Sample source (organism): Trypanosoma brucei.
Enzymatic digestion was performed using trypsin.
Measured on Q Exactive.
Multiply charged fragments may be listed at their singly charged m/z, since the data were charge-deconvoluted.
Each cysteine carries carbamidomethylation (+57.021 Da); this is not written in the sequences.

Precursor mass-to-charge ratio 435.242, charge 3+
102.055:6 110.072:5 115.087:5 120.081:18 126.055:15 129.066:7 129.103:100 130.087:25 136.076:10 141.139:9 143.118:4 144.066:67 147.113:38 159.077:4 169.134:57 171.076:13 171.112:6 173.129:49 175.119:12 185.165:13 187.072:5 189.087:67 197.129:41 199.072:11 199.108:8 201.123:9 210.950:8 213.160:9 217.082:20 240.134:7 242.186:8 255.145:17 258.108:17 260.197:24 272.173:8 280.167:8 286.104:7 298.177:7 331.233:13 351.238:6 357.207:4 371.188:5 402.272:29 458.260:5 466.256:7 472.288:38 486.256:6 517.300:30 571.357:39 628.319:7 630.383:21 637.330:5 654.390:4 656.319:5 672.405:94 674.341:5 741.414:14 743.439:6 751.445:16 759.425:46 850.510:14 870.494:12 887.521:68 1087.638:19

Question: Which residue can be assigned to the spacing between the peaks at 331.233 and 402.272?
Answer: Gap of 71.039 observed, consistent with residue mass 71.037 for alanine (A).

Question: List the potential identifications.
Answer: DTSIKEIDAALK - 0.99

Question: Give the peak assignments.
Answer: immonium E at 102.055, y1-H2O at 129.103, y1-NH3 at 130.087, y1 at 147.113, a2 at 189.087, b2-H2O at 199.072, b2 at 217.082, y2-H2O at 242.186, int(DAA) at 258.108, y2 at 260.197, b3-H2O at 286.104, y3 at 331.233, y4 at 402.272, int(SIKE) at 458.260, int(KEID) at 486.256, y5 at 517.300, y6 at 630.383, b6 at 674.341, y7-H2O at 741.414, y7 at 759.425, y8-NH3 at 870.494, y8 at 887.521, y10 at 1087.638

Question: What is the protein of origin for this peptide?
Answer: Glyceraldehyde-3-phosphate dehydrogenase, glycosomal (P22512), residues 267 to 278 (shared; other genes: 1).

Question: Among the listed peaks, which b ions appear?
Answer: b2 and b6.

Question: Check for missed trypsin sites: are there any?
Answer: Total missed: 1 (after K5).